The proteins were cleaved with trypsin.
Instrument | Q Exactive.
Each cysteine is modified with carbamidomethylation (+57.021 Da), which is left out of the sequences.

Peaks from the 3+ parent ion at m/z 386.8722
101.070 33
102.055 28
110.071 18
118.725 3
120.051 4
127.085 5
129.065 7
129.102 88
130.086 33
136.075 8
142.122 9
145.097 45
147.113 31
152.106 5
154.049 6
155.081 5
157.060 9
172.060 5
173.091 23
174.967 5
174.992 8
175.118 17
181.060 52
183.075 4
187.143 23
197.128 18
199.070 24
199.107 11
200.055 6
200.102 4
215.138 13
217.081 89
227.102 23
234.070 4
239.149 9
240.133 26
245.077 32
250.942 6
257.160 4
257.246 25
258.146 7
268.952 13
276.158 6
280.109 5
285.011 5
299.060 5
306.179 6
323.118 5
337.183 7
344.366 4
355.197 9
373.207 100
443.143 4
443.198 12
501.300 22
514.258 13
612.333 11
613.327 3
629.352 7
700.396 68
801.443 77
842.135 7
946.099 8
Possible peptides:
1) DEITAQKPEK	99%
Mods: none | Formula: C49H83N13O19 | Intensity explained: 70% | Precursor neutral mass: 1157.595 Da | Stretches of unproven order: D1-E2
Assigned peaks: 147.113 y1, 276.158 y2, 373.207 y3, 501.300 y4, 629.352 y5, 700.396 y6, 801.443 y7, 245.077 b2, 129.102 y1-H2O, 130.086 y1-NH3, 258.146 y2-H2O, 355.197 y3-H2O, 612.333 y5-NH3, 306.179 y5-H2O++, 217.081 a2, 145.097 int(TA-CO), 155.081 int(TA-H2O), 173.091 int(TA), 187.143 int(IT-CO), 197.128 int(IT-H2O), 199.107 int(PE-CO), 200.102 int(AQ), 215.138 int(IT), 227.102 int(PE), 257.160 int(QK), 101.070 imm Q, 102.055 imm E